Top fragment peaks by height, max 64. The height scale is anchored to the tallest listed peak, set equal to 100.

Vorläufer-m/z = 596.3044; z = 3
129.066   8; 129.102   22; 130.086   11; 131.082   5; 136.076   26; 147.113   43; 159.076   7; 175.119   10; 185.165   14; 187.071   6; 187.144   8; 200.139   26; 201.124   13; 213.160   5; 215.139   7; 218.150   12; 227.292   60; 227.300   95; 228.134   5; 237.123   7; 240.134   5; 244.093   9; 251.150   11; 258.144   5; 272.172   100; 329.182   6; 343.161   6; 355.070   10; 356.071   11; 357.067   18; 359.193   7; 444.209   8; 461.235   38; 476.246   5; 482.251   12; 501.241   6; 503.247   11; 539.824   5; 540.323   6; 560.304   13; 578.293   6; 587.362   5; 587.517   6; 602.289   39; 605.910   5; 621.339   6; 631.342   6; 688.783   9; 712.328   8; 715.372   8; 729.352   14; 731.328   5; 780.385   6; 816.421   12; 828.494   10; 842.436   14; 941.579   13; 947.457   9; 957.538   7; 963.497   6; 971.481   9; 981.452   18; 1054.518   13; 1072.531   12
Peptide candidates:
1) NIDRTELQ(+0.98)TITNDPR | high, 99%
Mods: deamidation on Q8; Formula: C73H123N23O29; Monoisotopic mass: 1785.8857 Da; Share of listed intensity explained: 34%; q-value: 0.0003; Taxon: Homo sapiens; Residues the ladder does not order: N1-I2, R4-E6, N12-D13
Peak annotations:
175.119 → y1
200.139 → a2
228.134 → b2
272.172 → y2
329.182 → int ITN
343.161 → b3
444.209 → int ITND
482.251 → y12³⁺
501.241 → y4
602.289 → y5
712.328 → b6-NH3
715.372 → y6
729.352 → b6
780.385 → y13²⁺
816.421 → y7
842.436 → b7
971.481 → b8
1054.518 → b9-H2O
1072.531 → b9

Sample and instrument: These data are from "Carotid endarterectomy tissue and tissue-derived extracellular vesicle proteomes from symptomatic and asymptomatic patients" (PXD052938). Species sampled: Homo sapiens. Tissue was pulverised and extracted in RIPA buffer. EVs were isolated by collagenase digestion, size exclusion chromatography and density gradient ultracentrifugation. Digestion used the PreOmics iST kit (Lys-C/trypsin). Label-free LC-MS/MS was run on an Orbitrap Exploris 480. Proteolysis was carried out with trypsin. MS/MS on Orbitrap Exploris 480, fragmentation by HCD.